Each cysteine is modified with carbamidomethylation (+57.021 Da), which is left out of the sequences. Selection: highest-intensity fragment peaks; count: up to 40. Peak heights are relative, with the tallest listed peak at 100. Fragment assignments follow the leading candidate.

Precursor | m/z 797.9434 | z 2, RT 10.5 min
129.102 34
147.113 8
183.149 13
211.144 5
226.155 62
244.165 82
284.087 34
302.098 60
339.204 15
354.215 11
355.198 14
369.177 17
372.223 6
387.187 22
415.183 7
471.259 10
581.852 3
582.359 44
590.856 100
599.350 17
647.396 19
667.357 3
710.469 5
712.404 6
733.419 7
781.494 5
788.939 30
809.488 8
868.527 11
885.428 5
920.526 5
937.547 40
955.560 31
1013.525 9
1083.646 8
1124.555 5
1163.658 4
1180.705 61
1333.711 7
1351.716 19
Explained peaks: 590.856: y_11 2+; 244.165: y_2; 226.155: y_2-H2O; 1180.705: y_11; 302.098: b_3; 582.359: y_5; 937.547: y_9-H2O; 284.087: b_3-H2O; 129.102: y_1-H2O; 955.560: y_9; 788.939: precursor-H2O 2+; 387.187: a_4; 1351.716: b_13; 647.396: y_12 2+; 599.350: PKSSAK internal; 339.204: PIQ internal; 355.198: y_3-NH3; 183.149: IP-CO internal; 868.527: y_8; 354.215: y_3-H2O; 471.259: PKSSA internal; 1013.525: b_10; 1083.646: y_10; 147.113: y_1; 733.419: y_14 2+; 1333.711: b_13-H2O; 415.183: b_4; 372.223: y_3; 781.494: y_7; 885.428: b_9; 211.144: IP internal; 667.357: b_13-H2O 2+; 581.852: y_11-H2O 2+
Possible sequences:
1. EGDIPKSSAKPIQPK	99%
Modifications: none
Monoisotopic mass: 1593.8726 Da
Precursor error: -0.2 ppm
Share of listed intensity explained: 94%
Backbone bonds with an ion: 12 of 14
Protein: Thioredoxin domain-containing protein 2 (TXNDC2, Q86VQ3)
Species: Homo sapiens
Neutral mass: 1593.872 Da
Order not fixed by the main ion series: G2-D3, P11-I12

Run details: The sample was sourced from Homo sapiens. The sample: material: ejaculated spermatozoa. The protein sample was treated with trypsin for digestion. Peptides were fragmented with HCD.